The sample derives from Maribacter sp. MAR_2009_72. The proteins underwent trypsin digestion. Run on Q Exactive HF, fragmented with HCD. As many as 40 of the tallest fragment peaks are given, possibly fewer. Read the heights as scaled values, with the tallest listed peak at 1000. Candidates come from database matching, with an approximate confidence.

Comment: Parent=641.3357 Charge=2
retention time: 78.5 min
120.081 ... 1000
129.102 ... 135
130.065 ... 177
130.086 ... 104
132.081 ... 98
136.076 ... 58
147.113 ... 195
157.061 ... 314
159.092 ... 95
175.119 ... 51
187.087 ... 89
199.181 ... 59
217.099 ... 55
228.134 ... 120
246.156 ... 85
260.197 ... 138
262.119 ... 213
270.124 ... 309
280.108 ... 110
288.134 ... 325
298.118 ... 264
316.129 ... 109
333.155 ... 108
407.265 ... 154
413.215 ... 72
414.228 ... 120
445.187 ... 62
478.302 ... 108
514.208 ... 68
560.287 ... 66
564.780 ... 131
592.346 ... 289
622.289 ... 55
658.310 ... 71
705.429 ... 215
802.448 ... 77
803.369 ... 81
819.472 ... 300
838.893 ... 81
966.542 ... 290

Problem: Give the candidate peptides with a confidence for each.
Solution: EWFNINAFLK
Conf.: 99%
Could also be: none found

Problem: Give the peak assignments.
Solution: [(120.081, "immonium F"), (129.102, "y1-H2O"), (130.086, "y1-NH3"), (147.113, "y1"), (159.092, "immonium W"), (228.134, "NI internal"), (260.197, "y2"), (262.119, "FN internal"), (288.134, "a2"), (298.118, "b2-H2O"), (316.129, "b2"), (333.155, "NAF internal"), (407.265, "y3"), (413.215, "NINA internal"), (445.187, "b3-H2O"), (478.302, "y4"), (592.346, "y5"), (705.429, "y6"), (802.448, "y7-NH3"), (819.472, "y7"), (966.542, "y8")]